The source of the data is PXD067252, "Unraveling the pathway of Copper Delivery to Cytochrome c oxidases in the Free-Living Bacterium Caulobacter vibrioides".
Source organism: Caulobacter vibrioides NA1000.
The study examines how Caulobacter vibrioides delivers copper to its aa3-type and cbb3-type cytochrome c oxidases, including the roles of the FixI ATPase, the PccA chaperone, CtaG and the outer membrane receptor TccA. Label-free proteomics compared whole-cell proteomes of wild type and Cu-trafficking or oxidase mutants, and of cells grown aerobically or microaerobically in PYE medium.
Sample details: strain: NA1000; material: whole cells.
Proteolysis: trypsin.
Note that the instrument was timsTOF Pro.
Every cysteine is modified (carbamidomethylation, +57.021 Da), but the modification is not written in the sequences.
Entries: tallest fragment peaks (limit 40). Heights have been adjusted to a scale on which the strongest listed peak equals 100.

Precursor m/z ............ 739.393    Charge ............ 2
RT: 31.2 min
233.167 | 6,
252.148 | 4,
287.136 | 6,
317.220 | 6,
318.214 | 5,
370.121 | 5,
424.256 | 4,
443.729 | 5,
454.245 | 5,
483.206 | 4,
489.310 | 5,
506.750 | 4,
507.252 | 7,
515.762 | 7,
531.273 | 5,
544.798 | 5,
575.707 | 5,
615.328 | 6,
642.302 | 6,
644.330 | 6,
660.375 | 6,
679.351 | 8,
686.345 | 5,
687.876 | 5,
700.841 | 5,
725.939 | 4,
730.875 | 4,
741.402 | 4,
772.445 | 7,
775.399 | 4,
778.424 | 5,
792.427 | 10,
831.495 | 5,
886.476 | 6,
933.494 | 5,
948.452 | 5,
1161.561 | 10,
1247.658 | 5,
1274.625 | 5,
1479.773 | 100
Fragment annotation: y3 +IGK at 317.22 | y7 at 679.35 | y8 +L at 792.43 | b6 at 686.35 | b8 +LS at 886.48 | b8^2 at 443.73 | b10^2 +SG at 515.76 | b11 +M at 1161.56 | b12 +I at 1274.63 | y8-NH3 at 775.40 | b10-H2O^2 at 506.75 | b10-NH3^2 at 507.25 | prec-NH3^2 at 730.88
Assignment: RN(deam)DTVVLSSGMIGK (uncertain)
Precursor neutral mass: 1476.771 Da